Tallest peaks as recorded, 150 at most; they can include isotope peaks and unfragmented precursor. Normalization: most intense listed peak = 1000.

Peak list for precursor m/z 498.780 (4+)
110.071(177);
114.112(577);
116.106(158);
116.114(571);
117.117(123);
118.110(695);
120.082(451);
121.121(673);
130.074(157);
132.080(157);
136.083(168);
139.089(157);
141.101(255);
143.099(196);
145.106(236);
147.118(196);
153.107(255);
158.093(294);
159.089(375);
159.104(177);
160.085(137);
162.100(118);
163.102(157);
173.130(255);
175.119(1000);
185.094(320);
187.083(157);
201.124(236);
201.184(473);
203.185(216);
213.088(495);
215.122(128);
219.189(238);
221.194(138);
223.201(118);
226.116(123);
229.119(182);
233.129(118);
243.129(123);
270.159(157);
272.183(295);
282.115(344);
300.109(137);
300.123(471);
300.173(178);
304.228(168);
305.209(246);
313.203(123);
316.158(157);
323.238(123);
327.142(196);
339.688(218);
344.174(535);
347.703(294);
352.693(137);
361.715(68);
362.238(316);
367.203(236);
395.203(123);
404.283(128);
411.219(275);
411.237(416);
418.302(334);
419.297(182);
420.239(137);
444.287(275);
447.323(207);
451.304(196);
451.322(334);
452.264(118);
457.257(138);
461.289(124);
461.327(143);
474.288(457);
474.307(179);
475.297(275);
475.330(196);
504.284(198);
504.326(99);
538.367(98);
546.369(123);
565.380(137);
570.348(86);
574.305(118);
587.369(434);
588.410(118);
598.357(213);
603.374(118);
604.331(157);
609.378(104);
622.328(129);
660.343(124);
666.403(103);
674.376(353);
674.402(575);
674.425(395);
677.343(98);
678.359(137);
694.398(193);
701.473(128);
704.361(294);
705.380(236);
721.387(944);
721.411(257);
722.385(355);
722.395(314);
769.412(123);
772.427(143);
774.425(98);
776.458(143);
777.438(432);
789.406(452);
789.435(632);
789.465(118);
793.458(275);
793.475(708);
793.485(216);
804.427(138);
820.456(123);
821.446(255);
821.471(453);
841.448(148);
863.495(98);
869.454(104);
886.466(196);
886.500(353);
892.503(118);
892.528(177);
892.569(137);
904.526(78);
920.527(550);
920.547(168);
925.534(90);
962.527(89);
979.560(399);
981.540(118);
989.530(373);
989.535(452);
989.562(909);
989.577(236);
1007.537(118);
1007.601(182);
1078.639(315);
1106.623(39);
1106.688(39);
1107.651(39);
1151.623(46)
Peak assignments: y1 +R = 175.119, y3 +LW = 474.288, y4 +L = 587.369, y5 +S = 674.402, y6 +D = 789.435, y7 +P = 886.466, b4 = 821.471, b4²⁺ = 411.237, b5 +V = 920.527, b6²⁺ +S = 504.284, b7 +V = 1106.623, y1-NH3 = 158.093, y2-NH3 = 344.174, y3-NH3 = 457.257, y4-NH3 = 570.348, y7-NH3 = 869.454, b2-NH3 = 604.331, b3-NH3 = 705.380, b3-H2O²⁺ = 352.693, b4-NH3 = 804.427, b5-NH3²⁺ = 452.264, b6-H2O = 989.562, a3 = 694.398, a7 = 1078.639, immonium W = 159.089, reporter ion = 114.112, reporter ion = 116.106, reporter ion = 116.114, reporter ion = 117.117, reporter ion = 118.110, reporter ion = 121.121
Sequences that fit:
- (itraq8)-RC(cam)TVVSVPDSLLWR | 0.99
Mods: an iTRAQ 8-plex tag on the N-terminus and carbamidomethylation on C2; Formula: C81[13C]7H146N25[15N]O24S; Explained intensity: 32%; Bonds covered: 9 of 13; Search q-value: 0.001; Taxon: Felis catus; Residues whose order the peaks leave open: R1-V4, L12-W13

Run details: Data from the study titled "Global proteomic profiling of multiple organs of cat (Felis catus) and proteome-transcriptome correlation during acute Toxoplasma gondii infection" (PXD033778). Organism of origin: Felis catus. Experimental condition: time: 7 days post-infection. Proteolytic enzyme: trypsin. Instrument = TripleTOF 5600.